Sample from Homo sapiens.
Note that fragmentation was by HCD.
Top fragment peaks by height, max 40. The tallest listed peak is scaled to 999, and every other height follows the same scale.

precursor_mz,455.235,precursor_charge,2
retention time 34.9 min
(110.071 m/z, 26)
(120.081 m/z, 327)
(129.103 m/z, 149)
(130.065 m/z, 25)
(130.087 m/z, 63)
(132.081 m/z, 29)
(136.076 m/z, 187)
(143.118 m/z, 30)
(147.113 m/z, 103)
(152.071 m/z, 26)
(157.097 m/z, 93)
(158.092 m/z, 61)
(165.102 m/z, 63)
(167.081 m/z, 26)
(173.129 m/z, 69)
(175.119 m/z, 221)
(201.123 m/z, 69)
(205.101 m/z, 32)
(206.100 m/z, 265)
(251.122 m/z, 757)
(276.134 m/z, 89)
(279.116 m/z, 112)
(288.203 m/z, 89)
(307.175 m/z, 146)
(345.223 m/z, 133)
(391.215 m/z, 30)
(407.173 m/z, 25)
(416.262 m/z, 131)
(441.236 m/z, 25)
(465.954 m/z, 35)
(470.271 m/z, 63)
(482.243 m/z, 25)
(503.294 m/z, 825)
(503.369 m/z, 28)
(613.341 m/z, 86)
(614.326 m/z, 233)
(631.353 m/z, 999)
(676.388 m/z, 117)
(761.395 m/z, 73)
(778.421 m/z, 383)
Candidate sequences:
1. MFQSAGIR	99%
Modified residues: none | Calculated monoisotopic mass: 908.4538 Da | Intensity explained: 75% | Taxon: Homo sapiens
What each peak is:
175.119 → y1
288.203 → y2
345.223 → y3
416.262 → y4
503.294 → y5
631.353 → y6
778.421 → y7
279.116 → b2
407.173 → b3
158.092 → y1-NH3
613.341 → y6-H2O
614.326 → y6-NH3
307.175 → y6-H2O^2
761.395 → y7-NH3
251.122 → a2
276.134 → internal-FQ
120.081 → Imm-F